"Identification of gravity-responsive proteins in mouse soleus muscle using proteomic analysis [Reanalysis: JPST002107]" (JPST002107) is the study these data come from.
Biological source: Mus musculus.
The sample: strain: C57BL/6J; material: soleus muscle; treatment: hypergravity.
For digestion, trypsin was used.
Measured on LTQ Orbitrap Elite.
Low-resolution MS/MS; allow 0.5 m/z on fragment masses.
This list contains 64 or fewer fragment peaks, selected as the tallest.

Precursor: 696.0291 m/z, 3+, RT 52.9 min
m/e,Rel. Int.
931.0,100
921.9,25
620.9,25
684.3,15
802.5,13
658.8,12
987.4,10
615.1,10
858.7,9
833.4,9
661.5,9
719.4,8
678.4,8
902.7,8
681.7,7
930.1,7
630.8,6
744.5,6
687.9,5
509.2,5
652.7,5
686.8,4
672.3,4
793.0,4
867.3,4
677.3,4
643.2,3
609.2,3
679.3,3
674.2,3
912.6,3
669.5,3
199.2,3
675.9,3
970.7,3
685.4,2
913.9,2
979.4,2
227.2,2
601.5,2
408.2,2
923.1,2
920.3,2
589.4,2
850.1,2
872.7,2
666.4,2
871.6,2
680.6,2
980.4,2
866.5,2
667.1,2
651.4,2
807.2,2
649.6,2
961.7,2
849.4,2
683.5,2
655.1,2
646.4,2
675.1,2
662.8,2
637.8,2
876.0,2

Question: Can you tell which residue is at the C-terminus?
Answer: Lysine, i.e. K.

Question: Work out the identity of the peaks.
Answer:
589.4	y5
687.9	y11(2+)
744.5	y12(2+) +I
858.7	y14(2+) +LD
931.0	y16(2+) +GS
620.9	y16(3+)
987.4	y17(2+) +L
658.8	y17(3+)
227.2	b2 +LL
970.7	b17(2+)
199.2	a2
684.3	a7
921.9	y16-NH3(2+) or y16-H2O(2+)

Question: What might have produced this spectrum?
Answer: LLGSLDIDHNQYKFGHTK
Assignment confidence: 99%
Other possibilities: n/a

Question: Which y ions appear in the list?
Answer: y5, y11, y12, y14, y16 and y17.

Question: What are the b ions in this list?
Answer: b2 and b17.